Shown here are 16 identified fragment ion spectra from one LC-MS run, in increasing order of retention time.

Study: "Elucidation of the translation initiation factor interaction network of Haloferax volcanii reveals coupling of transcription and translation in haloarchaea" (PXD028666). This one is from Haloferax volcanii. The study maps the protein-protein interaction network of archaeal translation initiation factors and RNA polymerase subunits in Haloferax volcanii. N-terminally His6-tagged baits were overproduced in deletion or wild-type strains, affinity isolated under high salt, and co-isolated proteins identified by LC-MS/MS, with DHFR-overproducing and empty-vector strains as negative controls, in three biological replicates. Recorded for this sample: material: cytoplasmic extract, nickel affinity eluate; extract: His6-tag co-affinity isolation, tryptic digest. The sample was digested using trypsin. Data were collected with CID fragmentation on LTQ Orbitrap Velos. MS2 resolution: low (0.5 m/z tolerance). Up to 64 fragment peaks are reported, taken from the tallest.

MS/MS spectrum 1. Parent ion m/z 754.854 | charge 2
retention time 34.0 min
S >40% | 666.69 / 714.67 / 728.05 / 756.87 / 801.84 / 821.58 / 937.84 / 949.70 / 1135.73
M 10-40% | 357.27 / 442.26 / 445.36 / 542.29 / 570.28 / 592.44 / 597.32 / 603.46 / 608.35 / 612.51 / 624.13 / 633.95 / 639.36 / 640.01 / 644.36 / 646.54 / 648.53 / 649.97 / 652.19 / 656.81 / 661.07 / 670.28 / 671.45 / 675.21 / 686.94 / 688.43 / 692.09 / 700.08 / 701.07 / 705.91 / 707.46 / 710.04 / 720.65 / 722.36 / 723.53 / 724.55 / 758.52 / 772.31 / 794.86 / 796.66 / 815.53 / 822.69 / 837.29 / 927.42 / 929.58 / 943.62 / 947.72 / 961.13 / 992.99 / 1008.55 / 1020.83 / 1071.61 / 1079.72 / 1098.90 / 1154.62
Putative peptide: TSGQDAQSMNITAGK (90%)
Ions assigned: 821.58 y8+, 1135.73 y11+, 949.70 y9+, 688.43 b7+, 1020.83 y10+, 603.46 y6+, 758.52 b8-NH3+, 822.69 y8+ M+1, 357.27 b4-NH3+, 661.07 y13++, 542.29 b6-H2O+

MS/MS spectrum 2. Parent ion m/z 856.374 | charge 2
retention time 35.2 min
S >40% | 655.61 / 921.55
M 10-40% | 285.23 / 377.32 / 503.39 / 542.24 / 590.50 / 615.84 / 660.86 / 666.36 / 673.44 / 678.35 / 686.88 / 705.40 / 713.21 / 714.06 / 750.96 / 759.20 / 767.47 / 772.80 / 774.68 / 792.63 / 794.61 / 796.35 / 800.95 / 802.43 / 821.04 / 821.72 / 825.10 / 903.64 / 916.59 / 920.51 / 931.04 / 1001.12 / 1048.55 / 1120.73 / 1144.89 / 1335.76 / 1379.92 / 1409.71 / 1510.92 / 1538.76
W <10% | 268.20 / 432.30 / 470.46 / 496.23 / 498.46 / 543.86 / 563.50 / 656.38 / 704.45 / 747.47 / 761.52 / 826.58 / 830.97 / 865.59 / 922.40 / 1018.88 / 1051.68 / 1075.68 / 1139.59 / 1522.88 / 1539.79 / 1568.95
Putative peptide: SAEDMTREQASEAMR (90%)
Ions assigned: 655.61 y11++, 921.55 y8+, 1335.76 b12+, 713.21 y12++, 377.32 y3+, 792.63 y7+, 920.51 b8+, 903.64 b8-NH3+ or y8-H2O+, 1048.55 b9+, 922.40 y8+ M+1

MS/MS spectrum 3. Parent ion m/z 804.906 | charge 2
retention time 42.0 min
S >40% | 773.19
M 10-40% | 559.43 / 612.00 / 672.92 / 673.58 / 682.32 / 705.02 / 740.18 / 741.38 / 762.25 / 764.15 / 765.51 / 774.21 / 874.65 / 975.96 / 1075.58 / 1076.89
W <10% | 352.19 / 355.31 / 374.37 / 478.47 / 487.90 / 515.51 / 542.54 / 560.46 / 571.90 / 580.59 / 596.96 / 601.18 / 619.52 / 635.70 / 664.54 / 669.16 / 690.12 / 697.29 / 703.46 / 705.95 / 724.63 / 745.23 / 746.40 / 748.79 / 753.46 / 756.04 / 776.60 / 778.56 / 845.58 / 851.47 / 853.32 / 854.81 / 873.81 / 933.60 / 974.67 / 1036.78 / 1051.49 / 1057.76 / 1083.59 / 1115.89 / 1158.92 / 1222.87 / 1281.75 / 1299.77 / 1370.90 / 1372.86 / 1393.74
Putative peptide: SIGEM[+15.9949]TTSNLGKQAR (99%)
Ions assigned: 705.02 y13++, 559.43 y5+, 682.32 b13++, 1075.58 y10+, 612.00 y11++, 873.81 y8+, 974.67 y9+, 560.46 y5+ M+1, 374.37 y3+, 1222.87 y11+, 1057.76 y10-H2O+, 487.90 y9++

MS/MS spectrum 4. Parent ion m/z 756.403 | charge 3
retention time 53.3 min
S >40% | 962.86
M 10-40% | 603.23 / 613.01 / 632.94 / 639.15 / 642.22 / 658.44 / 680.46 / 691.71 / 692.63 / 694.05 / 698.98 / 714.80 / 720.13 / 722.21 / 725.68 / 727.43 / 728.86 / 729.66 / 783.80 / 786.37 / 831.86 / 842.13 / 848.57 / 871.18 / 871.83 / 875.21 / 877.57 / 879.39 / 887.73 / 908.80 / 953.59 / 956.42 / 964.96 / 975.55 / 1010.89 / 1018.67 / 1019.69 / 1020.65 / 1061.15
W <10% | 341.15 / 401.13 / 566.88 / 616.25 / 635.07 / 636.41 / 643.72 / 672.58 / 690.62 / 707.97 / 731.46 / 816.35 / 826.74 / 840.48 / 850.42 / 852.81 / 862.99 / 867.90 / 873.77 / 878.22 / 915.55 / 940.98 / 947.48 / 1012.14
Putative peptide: TKNPQQPEVNIGLVGHVDHGK (98%)
Ions assigned: 962.86 y18++, 1019.69 y19++, 692.63 y6+, 786.37 y15++, 848.57 y8+, 1061.15 b20++, 680.46 b6-NH3+ or y19+++, 1018.67 y10+, 341.15 y3+, 731.46 y7-H2O+, 850.42 y16++, 707.97 b20+++

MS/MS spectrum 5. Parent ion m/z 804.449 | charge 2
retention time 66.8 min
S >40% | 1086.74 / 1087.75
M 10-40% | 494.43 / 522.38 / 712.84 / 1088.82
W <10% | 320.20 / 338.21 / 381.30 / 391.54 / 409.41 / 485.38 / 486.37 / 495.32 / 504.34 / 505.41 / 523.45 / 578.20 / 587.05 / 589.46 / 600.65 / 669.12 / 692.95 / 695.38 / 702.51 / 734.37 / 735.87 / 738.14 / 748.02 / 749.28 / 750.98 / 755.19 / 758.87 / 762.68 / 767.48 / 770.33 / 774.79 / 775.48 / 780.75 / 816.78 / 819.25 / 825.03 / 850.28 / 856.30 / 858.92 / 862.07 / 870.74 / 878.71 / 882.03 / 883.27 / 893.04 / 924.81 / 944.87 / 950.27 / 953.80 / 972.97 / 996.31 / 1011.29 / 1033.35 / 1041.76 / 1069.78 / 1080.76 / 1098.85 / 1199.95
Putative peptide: ALSHLPSVTIANSAAR (90%)
Ions assigned: 1086.74 y11+, 1087.75 y11+ M+1, 522.38 b5+, 494.43 a5+, 712.84 y14++, 523.45 b5+ M+1, 409.41 b4+, 589.46 y6+, 702.51 y7+, 1069.78 y11-NH3+, 504.34 b5-H2O+, 381.30 a4+

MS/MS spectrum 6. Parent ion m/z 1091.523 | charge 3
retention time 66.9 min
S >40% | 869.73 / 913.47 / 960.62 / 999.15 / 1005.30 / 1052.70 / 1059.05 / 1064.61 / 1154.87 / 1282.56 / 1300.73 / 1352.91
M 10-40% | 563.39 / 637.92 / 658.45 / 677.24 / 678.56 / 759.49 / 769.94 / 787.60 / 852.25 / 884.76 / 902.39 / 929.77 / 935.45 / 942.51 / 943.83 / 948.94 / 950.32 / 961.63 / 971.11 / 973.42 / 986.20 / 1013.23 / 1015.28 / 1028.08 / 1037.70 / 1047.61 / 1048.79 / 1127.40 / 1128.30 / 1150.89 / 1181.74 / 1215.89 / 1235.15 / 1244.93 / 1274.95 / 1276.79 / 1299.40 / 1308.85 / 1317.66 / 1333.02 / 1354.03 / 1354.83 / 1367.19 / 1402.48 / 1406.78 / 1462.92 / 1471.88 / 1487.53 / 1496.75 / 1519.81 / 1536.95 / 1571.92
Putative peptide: EAVGDHTHINAM[+15.9949]GADAEGKHELADEVLLDAK (90%)
Ions assigned: 1352.91 y12+, 869.73 y16++, 1064.61 y20++, 960.62 b9+, 1282.56 y24++, 759.49 b15-H2O++, 942.51 b9-H2O+, 787.60 y7+, 1299.40 b25-H2O++, 1048.79 y30+++, 1150.89 b22++, 1462.92 y13-H2O+, 1536.95 y29++, 658.45 y6+, 1333.02 y25++, 1215.89 y11+, 677.24 y12++, 961.63 b9+ M+1, 1487.53 y28++, 1354.03 y12+ M+1

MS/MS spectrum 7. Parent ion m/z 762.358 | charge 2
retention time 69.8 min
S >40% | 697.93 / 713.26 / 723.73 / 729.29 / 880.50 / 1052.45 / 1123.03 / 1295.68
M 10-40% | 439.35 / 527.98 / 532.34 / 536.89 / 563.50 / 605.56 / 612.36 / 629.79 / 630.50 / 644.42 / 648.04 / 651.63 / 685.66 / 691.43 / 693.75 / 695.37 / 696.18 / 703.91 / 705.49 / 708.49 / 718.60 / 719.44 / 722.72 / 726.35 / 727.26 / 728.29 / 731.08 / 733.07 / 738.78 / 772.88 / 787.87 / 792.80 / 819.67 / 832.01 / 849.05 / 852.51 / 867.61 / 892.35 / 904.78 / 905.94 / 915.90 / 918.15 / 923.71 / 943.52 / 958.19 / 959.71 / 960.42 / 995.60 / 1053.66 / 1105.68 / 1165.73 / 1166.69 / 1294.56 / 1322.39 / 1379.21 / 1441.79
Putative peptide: TKELGDDWSDVMK (90%)
Ions assigned: 1052.45 y9+, 880.50 y7+, 1165.73 y10+, 644.42 b6+, 995.60 y8+, 1166.69 y10+ M+1, 648.04 y11++, 1294.56 y11+

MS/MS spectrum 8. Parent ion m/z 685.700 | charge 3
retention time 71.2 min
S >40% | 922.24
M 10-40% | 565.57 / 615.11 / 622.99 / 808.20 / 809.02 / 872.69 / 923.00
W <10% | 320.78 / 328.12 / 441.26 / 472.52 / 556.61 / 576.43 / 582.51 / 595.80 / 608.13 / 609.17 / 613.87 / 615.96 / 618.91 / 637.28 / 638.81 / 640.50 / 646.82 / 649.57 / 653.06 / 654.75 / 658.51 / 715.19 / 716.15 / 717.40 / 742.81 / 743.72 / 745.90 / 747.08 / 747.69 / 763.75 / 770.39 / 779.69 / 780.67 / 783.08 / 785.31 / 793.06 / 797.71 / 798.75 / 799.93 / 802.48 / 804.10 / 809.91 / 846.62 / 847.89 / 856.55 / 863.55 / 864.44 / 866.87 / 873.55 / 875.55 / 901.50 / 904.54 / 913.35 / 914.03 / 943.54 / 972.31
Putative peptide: LVVEGEAIDADEVERRVR (90%)
Ions assigned: 922.24 y16++, 872.69 y15++, 808.20 y14++, 615.11 y16+++, 565.57 y9++, 622.99 y10++, 715.19 y12++ or y5+, 943.54 y7+, 441.26 b4+

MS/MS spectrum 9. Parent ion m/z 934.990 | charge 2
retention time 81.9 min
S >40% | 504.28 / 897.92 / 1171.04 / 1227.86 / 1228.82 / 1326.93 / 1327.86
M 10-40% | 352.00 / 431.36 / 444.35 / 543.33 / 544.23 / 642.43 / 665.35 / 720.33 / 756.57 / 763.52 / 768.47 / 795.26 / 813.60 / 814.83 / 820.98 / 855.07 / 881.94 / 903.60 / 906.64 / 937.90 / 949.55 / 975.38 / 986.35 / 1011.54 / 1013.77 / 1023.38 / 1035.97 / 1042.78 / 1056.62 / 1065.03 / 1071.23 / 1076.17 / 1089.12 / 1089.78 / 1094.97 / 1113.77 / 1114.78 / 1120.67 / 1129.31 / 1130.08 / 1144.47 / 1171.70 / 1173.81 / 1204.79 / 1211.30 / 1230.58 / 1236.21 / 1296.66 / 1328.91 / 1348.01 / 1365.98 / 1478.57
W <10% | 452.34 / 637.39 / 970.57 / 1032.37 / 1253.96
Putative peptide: AGDTVVVGGANDPIVTEVR (90%)
Ions assigned: 1227.86 y12+, 1228.82 y12+ M+1, 504.28 y4+, 1326.93 y13+, 1171.04 y11+, 1327.86 y13+ M+1, 1042.78 y9+, 813.60 y7+, 642.43 b7+, 756.57 b9+, 543.33 b6+, 1365.98 b15+, 1113.77 y10+, 444.35 b5+, 1348.01 b15-H2O+, 1056.62 b12+, 1114.78 y10+ M+1

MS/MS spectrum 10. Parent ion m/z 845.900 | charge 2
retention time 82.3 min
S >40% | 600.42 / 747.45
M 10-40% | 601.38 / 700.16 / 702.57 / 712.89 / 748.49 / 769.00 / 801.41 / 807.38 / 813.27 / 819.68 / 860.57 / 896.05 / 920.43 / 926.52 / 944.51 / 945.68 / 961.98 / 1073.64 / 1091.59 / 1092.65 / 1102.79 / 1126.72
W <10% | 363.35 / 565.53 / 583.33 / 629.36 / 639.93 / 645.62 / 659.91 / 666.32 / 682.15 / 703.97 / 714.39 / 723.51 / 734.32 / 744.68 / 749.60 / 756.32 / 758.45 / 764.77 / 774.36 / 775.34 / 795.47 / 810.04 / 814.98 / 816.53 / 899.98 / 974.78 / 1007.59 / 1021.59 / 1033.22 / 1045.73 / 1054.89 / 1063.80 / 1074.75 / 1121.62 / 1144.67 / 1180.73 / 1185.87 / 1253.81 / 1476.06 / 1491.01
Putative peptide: EADGSEELLFPQEAR (90%)
Ions assigned: 600.42 y5+, 747.45 y6+, 944.51 b9+, 748.49 y6+ M+1, 1091.59 b10+, 860.57 y7+, 601.38 y5+ M+1, 945.68 b9+ M+1, 926.52 b9-H2O+, 1073.64 b10-H2O+, 1102.79 y9+, 1092.65 b10+ M+1, 1074.75 b10-H2O+ M+1, 659.91 y11++, 583.33 y5-NH3+

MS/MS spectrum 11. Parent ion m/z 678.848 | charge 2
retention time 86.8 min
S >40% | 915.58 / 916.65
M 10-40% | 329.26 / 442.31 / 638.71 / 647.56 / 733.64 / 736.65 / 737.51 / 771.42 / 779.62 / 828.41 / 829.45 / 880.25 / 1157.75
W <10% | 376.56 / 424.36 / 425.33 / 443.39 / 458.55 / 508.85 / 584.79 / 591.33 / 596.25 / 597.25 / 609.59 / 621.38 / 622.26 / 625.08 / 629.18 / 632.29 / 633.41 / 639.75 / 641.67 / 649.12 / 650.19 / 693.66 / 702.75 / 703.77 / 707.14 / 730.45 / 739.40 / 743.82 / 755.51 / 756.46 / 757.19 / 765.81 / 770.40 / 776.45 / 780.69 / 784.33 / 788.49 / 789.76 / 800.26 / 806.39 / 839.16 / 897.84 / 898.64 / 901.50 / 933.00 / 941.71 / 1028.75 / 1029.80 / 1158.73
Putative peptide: AQELPWDTLQR (99%)
Ions assigned: 915.58 y7+, 916.65 y7+ M+1, 442.31 b4+, 1157.75 y9+, 329.26 b3+, 1028.75 y8+, 425.33 b4-NH3+, 1158.73 y9+ M+1, 443.39 b4+ M+1, 424.36 b4-H2O+

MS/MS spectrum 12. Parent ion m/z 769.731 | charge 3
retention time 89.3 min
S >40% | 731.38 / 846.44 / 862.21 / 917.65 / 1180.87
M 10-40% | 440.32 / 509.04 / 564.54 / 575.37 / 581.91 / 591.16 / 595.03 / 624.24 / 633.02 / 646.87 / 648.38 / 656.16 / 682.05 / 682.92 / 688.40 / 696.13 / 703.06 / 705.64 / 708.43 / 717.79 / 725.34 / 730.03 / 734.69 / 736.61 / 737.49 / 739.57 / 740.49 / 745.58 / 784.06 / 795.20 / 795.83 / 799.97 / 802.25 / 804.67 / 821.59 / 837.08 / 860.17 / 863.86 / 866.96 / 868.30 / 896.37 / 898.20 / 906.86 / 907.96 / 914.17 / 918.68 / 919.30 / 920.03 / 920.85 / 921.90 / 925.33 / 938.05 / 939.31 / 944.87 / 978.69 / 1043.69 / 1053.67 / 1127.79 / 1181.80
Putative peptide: SDVLTERLEHPIATGNWVGGR (90%)
Ions assigned: 917.65 y9+, 1180.87 b10+, 731.38 b13++, 846.44 y8+, 696.13 b12++, 918.68 y9+ M+1, 564.54 y11++, 1043.69 b9+, 591.16 b10++, 1127.79 y11+, 633.02 y12++, 1181.80 b10+ M+1, 745.58 y7+

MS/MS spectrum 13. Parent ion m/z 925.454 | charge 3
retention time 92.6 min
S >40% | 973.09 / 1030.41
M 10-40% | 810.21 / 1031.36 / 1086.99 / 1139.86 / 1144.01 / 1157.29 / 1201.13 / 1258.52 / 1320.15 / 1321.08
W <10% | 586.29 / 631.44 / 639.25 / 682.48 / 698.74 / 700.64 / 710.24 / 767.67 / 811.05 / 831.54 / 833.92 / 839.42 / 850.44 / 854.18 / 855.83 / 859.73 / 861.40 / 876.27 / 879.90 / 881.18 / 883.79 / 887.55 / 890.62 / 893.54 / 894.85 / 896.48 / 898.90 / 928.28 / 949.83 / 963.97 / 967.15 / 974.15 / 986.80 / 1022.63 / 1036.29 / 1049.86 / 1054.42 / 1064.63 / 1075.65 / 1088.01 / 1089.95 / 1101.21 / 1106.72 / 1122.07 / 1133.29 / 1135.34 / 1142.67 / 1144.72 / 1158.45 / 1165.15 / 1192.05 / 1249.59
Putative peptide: M[+15.9949]LNNNLDPEVAERPEDLVVYGGTGR (90%)
Ions assigned: 1030.41 y19++, 1086.99 y20++, 810.21 y15++, 1144.01 y21++, 710.24 y13++, 928.28 b8+

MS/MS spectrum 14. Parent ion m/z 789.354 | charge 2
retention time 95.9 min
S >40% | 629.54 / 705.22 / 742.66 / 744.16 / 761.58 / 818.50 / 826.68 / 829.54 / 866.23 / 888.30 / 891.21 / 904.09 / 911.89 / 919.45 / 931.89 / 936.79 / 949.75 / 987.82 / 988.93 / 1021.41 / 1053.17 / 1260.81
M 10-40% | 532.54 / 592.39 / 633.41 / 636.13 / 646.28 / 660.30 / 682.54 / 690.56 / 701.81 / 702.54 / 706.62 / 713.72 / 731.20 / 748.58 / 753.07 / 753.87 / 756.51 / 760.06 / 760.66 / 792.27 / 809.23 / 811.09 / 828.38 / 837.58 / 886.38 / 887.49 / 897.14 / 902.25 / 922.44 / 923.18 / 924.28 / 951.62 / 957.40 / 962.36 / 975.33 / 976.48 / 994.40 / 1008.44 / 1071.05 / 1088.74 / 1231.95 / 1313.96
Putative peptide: TAEDLVMSQLGDPDS (90%)
Ions assigned: 1260.81 b12+, 949.75 y9+, 818.50 y8+, 629.54 b6+, 760.66 b7+, 1088.74 b10+

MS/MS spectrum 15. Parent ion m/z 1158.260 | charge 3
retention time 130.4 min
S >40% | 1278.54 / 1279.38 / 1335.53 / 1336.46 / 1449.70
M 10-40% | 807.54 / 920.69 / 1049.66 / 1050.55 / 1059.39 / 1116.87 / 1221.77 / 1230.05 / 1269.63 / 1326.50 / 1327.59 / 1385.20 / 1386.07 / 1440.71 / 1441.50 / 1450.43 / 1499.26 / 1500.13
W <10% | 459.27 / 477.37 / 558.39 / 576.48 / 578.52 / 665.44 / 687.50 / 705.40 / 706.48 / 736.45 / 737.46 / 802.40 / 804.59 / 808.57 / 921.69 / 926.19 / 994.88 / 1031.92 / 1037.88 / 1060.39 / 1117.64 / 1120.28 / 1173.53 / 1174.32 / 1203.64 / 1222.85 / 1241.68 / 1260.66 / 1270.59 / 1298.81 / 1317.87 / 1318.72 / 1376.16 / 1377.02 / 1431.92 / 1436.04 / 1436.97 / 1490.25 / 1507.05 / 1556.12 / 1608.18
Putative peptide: SFELVEVNPILDEHNETATLATELAASAFGKR (99%)
Ions assigned: 1278.54 y24++, 1335.53 y25++, 1449.70 y27++, 1385.20 y26++, 1116.87 y21++, 1499.26 y28++, 1059.39 y20++, 1440.71 y27-NH3++ or y27-H2O++, 1221.77 y12+, 1326.50 y25-H2O++, 920.69 y9+, 1269.63 y24-NH3++ or y24-H2O++, 807.54 y8+, 1049.66 y10+, 1230.05 y23++, 736.45 y7+, 1222.85 y12+ M+1, 1173.53 y22++, 705.40 b6+, 994.88 y19++, 665.44 y6+, 921.69 y9+ M+1, 687.50 b6-H2O+, 477.37 b4+, 1317.87 y13-NH3+, 558.39 b5-H2O+, 926.19 y18++, 459.27 b4-H2O+, 576.48 b5+, 578.52 y5+, 737.46 y7+ M+1, 1507.05 y15+, 808.57 y8+ M+1, 1318.72 y13-NH3+ M+1, 706.48 b6+ M+1, 1241.68 b11+

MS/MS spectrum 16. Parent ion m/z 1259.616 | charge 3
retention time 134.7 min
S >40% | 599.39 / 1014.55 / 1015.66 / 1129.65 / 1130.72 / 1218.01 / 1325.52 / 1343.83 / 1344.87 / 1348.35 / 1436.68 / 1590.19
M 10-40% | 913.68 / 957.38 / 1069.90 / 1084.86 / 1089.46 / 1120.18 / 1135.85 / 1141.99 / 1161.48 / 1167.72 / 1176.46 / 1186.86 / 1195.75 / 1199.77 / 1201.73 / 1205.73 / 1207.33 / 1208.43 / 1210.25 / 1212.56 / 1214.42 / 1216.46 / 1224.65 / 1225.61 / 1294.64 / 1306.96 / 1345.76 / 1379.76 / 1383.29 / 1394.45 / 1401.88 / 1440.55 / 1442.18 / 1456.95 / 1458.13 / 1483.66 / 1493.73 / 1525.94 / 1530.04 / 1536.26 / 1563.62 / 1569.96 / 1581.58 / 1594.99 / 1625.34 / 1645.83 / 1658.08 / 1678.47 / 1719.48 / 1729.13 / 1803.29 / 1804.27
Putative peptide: VDVRTGDITDELDDLADSGFDALTLDTENAPEVVR (90%)
Ions assigned: 1129.65 y10+, 1343.83 y12+, 1014.55 y9+, 1344.87 y12+ M+1, 1590.19 b30++, 599.39 y5+, 1130.72 y10+ M+1, 1218.01 b23++, 913.68 y8+ or b17-H2O++, 1161.48 b22++, 1401.88 y26-H2O++ or a13+, 1201.73 b11+, 1594.99 y30-H2O++, 1456.95 y13+, 1225.61 y11-NH3+, 1224.65 y11-H2O+